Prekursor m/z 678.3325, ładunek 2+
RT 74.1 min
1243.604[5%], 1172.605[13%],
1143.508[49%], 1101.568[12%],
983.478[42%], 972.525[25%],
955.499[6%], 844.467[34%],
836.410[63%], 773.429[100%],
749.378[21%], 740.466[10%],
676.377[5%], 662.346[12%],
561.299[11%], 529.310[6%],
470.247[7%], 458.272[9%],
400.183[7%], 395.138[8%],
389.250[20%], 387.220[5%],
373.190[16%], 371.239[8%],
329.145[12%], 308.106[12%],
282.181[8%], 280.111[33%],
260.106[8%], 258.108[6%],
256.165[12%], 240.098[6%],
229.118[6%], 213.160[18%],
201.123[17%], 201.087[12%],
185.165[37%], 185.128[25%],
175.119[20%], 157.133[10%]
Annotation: 175.12 y_1 | 185.17 a_2 | 213.16 b_2 | 260.11 int(VC(cam)) | 280.11 int(C(cam)F-CO) | 308.11 int(C(cam)F) | 371.24 y_3-H2O | 373.19 b_3 | 389.25 y_3 | 395.14 int(C(cam)FS) | 561.30 y_5 | 662.35 y_6 | 749.38 y_7 | 836.41 y_8 | 983.48 y_9 | 1143.51 y_10
Putative peptide: IVC(cam)FSSTGDTLR (very high, 99%)
Modifications: carbamidomethylation on C3
Elemental formula: C57H94N16O20S
Theoretical neutral mass: 1354.6551 Da
Intensity explained: 51%
Bonds covered: 8 of 11
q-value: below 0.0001
Observed mass: 1354.650 Da
Order taken from the database: I1-V2, G8-D9, T10-L11

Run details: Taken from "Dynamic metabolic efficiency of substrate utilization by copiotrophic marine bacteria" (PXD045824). The study's record names Alteromonas macleodii and Ruegeria pomeroyi DSS-3. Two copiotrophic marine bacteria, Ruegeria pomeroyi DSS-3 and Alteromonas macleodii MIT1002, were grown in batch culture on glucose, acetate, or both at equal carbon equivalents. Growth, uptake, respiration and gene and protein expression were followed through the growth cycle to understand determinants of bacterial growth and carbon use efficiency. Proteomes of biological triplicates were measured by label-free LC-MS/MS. The protease used was trypsin. Measured on Orbitrap Fusion.